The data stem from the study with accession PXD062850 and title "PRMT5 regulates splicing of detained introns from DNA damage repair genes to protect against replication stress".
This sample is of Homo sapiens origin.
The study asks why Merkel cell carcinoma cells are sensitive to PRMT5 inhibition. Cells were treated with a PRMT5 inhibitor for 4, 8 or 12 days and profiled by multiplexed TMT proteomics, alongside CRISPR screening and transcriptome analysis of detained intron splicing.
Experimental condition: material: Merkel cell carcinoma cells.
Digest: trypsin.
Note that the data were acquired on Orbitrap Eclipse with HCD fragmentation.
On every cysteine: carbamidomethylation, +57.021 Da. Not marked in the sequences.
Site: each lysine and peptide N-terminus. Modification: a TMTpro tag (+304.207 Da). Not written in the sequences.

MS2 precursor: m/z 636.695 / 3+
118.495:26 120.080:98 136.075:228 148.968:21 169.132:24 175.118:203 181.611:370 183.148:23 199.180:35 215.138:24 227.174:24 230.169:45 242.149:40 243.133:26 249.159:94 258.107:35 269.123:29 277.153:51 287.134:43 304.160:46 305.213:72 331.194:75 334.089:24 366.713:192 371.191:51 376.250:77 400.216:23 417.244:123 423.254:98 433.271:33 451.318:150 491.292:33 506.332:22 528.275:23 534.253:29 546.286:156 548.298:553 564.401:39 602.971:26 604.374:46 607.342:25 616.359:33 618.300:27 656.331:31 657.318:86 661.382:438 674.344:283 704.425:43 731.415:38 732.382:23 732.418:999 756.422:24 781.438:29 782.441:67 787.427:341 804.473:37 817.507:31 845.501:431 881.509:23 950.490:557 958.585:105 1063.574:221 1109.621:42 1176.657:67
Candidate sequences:
1) AGDIALLYLQEIER [99%]
Chemical formula: C80[13C]7H143N19[15N]2O26; Matched intensity: 77%
Fragment annotation:
- 136.075: immonium Y
- 175.118: y1
- 199.180: int LL-CO
- 215.138: int EI-CO
- 227.174: int LL
- 242.149: int LQ
- 243.133: int EI
- 249.159: int LY-CO
- 258.107: int QE
- 277.153: int LY
- 287.134: y2-NH3
- 304.160: y2
- 305.213: cleaved tag
- 371.191: int LQE
- 376.250: b1
- 400.216: y3-NH3
- 417.244: y3
- 433.271: b2
- 528.275: y4-H2O
- 534.253: int YLQE
- 546.286: y4
- 548.298: b3
- 656.331: y5-H2O
- 657.318: y5-NH3
- 661.382: b4
- 674.344: y5
- 704.425: a5
- 732.418: b5
- 787.427: y6
- 817.507: a6
- 845.501: b6
- 950.490: y7
- 958.585: b7
- 1063.574: y8
- 1176.657: y9